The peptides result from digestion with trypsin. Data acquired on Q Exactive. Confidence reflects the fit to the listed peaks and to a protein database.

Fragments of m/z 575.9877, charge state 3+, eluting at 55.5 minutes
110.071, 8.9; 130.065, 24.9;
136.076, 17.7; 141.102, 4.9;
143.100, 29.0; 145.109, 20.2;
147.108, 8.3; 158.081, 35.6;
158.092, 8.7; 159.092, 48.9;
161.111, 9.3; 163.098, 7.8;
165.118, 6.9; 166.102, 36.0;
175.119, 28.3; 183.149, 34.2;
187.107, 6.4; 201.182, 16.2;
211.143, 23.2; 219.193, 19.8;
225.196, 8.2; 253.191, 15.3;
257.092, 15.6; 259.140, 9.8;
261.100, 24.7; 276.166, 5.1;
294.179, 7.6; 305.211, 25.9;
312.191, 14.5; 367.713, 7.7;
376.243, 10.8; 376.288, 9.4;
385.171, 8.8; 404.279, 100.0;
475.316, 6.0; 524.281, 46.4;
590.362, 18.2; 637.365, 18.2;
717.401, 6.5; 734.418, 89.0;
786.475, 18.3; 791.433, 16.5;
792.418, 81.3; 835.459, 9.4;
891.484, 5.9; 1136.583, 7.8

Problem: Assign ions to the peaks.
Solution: 175.119 [y1 +R] | 276.166 [y2 +T] | 524.281 [y4 +TF] | 637.365 [y5 +L] | 734.418 [y6 +P] | 367.713 [y6++] | 835.459 [y7 +T] | 1136.583 [y10 +SDV] | 404.279 [b1 +[iTRAQ8plex]-V] | 590.362 [b2 +W] | 792.418 [b4 +SD] | 891.484 [b5 +V] | 158.092 [y1-NH3] | 259.140 [y2-NH3] | 717.401 [y6-NH3] | 376.288 [a1] | 183.149 [internal PL-CO] | 211.143 [internal PL] | 294.179 [internal TPL-H2O] | 312.191 [internal TPL] | 159.092 [imm(W)] | 305.211 [cleaved tag]

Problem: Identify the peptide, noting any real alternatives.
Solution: [iTRAQ8plex]-VWSDVTPLTFTR
Estimated probability: 0.99

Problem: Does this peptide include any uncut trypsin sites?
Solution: No missed sites.

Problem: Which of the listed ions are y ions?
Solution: y1, y2, y4, y5, y6, y7 and y10.

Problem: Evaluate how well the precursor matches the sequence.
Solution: From the calculated m/z, 575.9874, an error of +0.5 ppm follows.

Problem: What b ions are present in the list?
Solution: b1, b2, b4 and b5.